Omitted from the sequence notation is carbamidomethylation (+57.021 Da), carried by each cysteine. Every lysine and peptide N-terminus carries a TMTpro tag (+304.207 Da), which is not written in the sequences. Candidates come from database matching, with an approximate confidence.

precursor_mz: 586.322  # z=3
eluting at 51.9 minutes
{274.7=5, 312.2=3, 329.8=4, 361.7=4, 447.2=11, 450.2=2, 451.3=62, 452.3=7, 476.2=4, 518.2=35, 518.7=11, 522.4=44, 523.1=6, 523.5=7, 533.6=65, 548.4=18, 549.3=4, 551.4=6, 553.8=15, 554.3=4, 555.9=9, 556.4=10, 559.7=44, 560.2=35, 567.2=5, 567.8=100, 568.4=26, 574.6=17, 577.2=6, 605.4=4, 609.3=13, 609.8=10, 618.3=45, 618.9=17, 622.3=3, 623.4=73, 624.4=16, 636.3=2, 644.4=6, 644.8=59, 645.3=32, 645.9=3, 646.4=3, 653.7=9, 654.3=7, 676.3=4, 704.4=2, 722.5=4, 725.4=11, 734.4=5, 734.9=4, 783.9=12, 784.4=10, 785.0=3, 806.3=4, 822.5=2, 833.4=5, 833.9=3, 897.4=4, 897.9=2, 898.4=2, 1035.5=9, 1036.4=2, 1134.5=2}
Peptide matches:
1) GNLGCNDVTAK (confidence 99%)
Chemical formula: C61[13C]14H127N17[15N]4O24S
Monoisotopic mass: 1755.9435 Da
Intensity explained: 52%
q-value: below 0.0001
Measured neutral mass: 1755.944 Da
Order not fixed by the main ion series: G1-G4, N6-D7
Assignments: y1 451.3 | y2 522.4 | y3 623.4 | y3^2 312.2 | y4 722.5 | y7^2 556.4 | b5 806.3 | b7 1035.5 | b7^2 518.2 | b8 1134.5 | b8^2 567.8 | b9^2 618.3 | b10^2 653.7 | y3-H2O 605.4 | b9-H2O^2 609.3 | b10-H2O^2 644.8 | y1+i 452.3 | y3+i 624.4 | b7+i 1036.4

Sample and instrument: Organism(s): Streptomyces formicae. The sample: material: whole-cell biomass; medium: SFM agar; time: 5 days growth. The digestion used trypsin. Fragmentation was carried out by CID, with Orbitrap Eclipse as the instrument. Fragments were measured at unit resolution, so match them within 0.5 m/z.